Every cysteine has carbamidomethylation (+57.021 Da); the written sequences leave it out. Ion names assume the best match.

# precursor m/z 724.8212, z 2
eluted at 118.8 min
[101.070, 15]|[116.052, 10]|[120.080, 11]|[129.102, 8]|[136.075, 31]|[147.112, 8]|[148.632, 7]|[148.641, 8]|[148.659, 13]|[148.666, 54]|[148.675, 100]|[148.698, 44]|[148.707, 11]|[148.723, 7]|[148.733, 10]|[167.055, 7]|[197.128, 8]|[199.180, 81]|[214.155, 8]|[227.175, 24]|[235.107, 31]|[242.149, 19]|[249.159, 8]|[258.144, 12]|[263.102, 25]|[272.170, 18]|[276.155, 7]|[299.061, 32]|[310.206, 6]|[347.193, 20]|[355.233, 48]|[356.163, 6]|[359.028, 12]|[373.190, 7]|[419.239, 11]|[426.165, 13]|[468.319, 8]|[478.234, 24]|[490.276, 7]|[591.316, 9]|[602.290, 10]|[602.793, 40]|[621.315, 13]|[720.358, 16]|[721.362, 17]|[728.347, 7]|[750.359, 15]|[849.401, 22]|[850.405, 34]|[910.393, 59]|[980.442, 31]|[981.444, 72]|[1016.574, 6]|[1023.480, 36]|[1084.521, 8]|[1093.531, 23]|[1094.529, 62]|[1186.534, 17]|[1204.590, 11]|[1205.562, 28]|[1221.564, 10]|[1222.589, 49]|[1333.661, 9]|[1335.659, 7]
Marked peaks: 120.08 immonium F, 136.08 immonium Y, 235.11 a2, 263.10 b2, 272.17 y2, 419.24 y3, 426.17 b3, 490.28 y4, 621.32 y5, 750.36 y6, 910.39 y7, 1023.48 y8, 1186.53 y9
Ranking:
1) DFYLCEMAFPR (prob. 0.99)
Monoisotopic mass: 1447.6264 Da; Backbone bonds with an ion: 8 of 10; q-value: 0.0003; Protein: Interleukin enhancer-binding factor 2 (ILF2, Q12905); Location: 33-43; Species: Homo sapiens; Measured neutral mass: 1447.628 Da; Order not shown by the fragments: D1-F2, P10-R11

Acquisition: The sample derives from Homo sapiens. Recorded for this sample: strain: HEK293T; material: cells; genotype: overexpression of FLAG-tagged LARS; extract: anti-FLAG affinity purification, in-gel digest of LARS band. The peptides result from digestion with trypsin. Instrument for these spectra: Orbitrap Eclipse.